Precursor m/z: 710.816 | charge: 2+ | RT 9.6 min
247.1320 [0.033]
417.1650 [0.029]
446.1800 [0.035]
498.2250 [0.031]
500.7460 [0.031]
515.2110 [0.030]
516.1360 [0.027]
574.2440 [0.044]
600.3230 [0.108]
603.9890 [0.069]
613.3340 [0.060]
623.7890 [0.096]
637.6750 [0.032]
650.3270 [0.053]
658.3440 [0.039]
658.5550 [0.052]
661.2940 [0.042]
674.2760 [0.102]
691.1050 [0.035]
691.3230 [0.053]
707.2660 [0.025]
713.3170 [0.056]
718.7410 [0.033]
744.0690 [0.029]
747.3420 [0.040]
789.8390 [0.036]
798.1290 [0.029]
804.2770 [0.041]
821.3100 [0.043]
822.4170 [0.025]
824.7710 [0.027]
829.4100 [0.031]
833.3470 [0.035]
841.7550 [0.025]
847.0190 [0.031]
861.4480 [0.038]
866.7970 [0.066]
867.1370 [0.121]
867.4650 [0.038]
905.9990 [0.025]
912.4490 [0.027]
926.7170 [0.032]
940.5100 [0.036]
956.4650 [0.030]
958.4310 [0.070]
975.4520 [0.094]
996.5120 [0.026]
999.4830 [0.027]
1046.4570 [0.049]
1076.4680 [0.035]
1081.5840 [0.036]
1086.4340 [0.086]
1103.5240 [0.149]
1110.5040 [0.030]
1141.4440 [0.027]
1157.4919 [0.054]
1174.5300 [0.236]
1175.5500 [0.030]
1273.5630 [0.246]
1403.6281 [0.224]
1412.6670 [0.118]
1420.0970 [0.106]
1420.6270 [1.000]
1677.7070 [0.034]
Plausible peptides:
  STEGANNM[Oxidation]PKQVE (99%)
Monoisotopic mass: 1419.6300 Da | Intensity explained: 52% | Bond coverage: 7 of 12 | Precursor neutral mass: 1419.617 Da
What each peak is: y2+ (247.1320), y5+ (600.3230), y6+ (747.3420), y8+ (975.4520), y10+ (1103.5240), b5+ (446.1800), b7+ (674.2760), b8+ (821.3100), b10+ (1046.4570), b11+ (1174.5300), b12+ (1273.5630), y8-NH3+ (958.4310), b8-NH3+ (804.2770), b10-NH3++ (515.2110), b11-CH4SO+ (1110.5040), b11-NH3+ (1157.4919), precursor+ (1420.6270), b11+ M+1 (1175.5500)

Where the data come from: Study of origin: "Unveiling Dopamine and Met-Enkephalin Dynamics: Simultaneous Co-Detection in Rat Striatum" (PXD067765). Taxon: Rattus norvegicus. Released neuropeptides captured on C18 microbeads placed on striatal slices, eluted and analysed by nanoLC-nanoESI-TIMS-MS/MS on a Bruker timsTOF Pro 2. Sample conditions: material: striatal slice releasate; extract: C18 microbead capture. A protease was not used on the sample before the peptides were measured. Spectra were acquired on timsTOF Pro 2.